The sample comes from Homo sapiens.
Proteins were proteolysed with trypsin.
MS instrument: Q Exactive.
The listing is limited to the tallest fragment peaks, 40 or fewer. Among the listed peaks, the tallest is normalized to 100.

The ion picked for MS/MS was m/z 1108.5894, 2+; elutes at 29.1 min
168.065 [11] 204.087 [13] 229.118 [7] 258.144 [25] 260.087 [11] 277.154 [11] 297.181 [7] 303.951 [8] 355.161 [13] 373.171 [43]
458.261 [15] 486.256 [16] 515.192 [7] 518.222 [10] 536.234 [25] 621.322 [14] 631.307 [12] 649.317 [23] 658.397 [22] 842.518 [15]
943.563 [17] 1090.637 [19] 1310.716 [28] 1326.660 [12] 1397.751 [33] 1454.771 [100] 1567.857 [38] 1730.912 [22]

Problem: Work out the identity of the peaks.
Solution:
- y5, 658.397
- y7 +AI, 842.518
- y8 +T, 943.563
- y9 +F, 1090.637
- y11 +GY, 1310.716
- y12 +S, 1397.751
- y13 +G, 1454.771
- y14 +L, 1567.857
- y15 +Y, 1730.912
- b2 +ID, 229.118
- b4 +SG, 373.171
- b5 +L, 486.256
- b6 +Y, 649.317
- b4-H2O, 355.161
- b6-H2O, 631.307
- a5, 458.261
- a6, 621.322
- SGL internal, 258.144
- DSG internal, 260.087
- LY internal, 277.154

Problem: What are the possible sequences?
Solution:
#1 IDSGLYLGSGYFTAIQNLRK: secure, 99%